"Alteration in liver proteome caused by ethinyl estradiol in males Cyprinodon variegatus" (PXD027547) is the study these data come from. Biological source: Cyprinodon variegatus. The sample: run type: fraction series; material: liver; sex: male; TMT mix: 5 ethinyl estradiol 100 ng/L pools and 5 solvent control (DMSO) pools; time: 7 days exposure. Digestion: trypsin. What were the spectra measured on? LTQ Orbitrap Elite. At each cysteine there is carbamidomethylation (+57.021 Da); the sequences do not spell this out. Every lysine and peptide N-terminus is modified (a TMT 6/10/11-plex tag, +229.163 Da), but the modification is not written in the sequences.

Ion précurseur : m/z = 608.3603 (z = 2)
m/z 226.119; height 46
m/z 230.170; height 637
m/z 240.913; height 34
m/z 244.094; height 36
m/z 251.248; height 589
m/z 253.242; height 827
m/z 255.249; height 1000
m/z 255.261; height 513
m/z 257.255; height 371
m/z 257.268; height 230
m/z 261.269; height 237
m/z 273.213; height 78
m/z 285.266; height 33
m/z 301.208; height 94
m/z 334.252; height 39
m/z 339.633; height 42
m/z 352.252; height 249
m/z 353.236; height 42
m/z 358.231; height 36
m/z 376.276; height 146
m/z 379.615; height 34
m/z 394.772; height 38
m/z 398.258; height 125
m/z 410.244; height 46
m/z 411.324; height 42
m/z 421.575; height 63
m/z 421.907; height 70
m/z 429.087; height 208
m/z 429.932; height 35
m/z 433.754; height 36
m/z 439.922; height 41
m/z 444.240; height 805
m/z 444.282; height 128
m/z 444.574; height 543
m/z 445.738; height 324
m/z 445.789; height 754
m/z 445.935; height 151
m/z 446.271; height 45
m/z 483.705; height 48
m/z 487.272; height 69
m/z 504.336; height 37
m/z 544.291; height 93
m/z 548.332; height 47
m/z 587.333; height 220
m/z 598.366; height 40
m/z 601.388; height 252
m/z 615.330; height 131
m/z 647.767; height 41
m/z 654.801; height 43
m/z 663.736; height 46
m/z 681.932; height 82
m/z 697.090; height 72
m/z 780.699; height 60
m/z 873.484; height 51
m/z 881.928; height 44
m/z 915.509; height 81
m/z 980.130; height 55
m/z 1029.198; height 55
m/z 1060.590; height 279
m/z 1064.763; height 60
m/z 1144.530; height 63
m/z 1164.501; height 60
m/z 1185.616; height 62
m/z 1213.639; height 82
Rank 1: AGEGAPQK
Estimated probability: 90%
Molecular formula: C47[13C]8H92N12[15N]2O16
Mass error: +2.9 ppm
Explained intensity: 17%
Cleavages seen: 7 of 7
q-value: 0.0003
Precursor neutral mass: 1214.706 Da
Residues whose order the peaks leave open: none
Marked peaks: 230.170 intact tag, 273.213 a1, 301.208 b1, 358.231 b2, 376.276 y1, 487.272 b3, 504.336 y2, 544.291 b4, 587.333 a5, 601.388 y3, 615.330 b5, 915.509 y7